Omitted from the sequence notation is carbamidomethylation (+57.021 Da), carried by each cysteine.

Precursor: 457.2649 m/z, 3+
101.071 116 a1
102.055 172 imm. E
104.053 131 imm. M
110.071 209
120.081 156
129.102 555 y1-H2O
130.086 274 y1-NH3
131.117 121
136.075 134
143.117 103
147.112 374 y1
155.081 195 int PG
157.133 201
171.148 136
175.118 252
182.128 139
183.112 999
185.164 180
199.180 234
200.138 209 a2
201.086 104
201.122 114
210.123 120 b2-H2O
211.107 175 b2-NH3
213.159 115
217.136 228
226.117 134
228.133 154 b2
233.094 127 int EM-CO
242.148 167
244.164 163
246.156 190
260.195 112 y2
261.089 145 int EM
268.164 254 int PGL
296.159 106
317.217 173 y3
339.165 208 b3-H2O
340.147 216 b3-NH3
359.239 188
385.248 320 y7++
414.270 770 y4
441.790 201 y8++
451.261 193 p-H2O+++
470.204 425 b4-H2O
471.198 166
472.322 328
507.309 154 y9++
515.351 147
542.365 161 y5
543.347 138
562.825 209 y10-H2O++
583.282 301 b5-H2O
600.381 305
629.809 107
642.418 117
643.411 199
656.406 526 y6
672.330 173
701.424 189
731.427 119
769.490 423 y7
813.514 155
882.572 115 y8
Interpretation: QVEMILNKPGLK (0.99)
Modifications: none
Monoisotopic mass: 1368.7799 Da
Bonds covered: 10 of 11
Source protein: Aldo-keto reductase family 1 member B1 (AKR1B1, P15121)
Position in protein: 166-177
Stretches of unproven order: Q1-V2

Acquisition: The sample is from Homo sapiens. Recorded for this sample: material: glioblastoma cell line cells. MS2 fragmentation method: HCD.